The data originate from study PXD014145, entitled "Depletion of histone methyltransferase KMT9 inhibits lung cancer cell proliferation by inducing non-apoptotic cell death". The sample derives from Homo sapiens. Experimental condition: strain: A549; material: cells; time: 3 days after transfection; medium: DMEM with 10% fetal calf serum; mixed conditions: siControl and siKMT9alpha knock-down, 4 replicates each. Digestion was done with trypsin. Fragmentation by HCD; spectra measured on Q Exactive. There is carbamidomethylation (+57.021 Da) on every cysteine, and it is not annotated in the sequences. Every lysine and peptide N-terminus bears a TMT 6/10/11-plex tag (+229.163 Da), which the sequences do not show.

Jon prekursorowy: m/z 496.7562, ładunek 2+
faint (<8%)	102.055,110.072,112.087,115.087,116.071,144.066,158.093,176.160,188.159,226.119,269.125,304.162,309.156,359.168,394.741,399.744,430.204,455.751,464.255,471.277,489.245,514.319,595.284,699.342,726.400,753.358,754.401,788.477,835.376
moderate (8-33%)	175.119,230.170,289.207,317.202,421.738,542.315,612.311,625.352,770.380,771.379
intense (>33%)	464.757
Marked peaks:
464.757 → precursor-CH4SO++
175.119 → y1+
230.170 → tag ion
612.311 → y6-CH4SO+
542.315 → b4+
317.202 → b1+
289.207 → a1+
625.352 → b5-CH4SO+
514.319 → a4+
471.277 → b3+
158.093 → y1-NH3+
112.087 → immonium R-NH3
304.162 → y2+
226.119 → int. PGA
102.055 → immonium E
Peptide matches:
- SPGAM(+15.99)ER: 99%
Elemental formula: C37[13C]4H70N11[15N]O14S
Theoretical neutral mass: 991.4960 Da
Matched intensity: 64%
Cleavages seen: 5 of 6
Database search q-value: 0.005
Protein: Focal adhesion kinase 1 (PTK2, Q05397)
Protein positions: 29-35
Measured neutral mass: 991.498 Da